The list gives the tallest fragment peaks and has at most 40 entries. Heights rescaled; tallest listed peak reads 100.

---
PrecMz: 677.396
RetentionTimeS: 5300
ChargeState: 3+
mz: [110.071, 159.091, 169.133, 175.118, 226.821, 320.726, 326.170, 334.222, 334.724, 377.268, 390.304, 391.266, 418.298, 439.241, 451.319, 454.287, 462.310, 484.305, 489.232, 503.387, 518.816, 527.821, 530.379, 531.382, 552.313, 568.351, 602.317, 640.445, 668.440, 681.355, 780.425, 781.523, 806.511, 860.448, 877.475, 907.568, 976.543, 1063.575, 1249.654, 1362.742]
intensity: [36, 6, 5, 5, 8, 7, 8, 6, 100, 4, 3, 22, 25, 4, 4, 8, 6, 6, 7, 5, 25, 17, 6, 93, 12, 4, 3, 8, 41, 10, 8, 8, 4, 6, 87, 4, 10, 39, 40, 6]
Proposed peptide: [TMTpro]-LIHIWSVPVEYLTR 0.99
Modified residues: a TMTpro tag on the N-terminus
Fragment ions: 110.071 is immonium H, 159.091 is immonium W, 175.118 is y1, 326.170 is internal-PVE, 334.724 is b3 2+, 390.304 is a1, 391.266 is b4 2+, 418.298 is b1, 439.241 is y7 2+, 484.305 is b5 2+, 489.232 is internal-PVEY, 503.387 is a2, 518.816 is b6-H2O 2+, 527.821 is b6 2+, 531.382 is b2, 552.313 is y4, 568.351 is b7-H2O 2+, 602.317 is internal-PVEYL, 640.445 is a3, 668.440 is b3, 681.355 is y5, 780.425 is y6, 781.523 is b4, 860.448 is y7-NH3, 877.475 is y7, 976.543 is y8, 1063.575 is y9, 1249.654 is y10, 1362.742 is y11

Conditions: enzyme=trypsin. Note that the instrument was Orbitrap Fusion Lumos.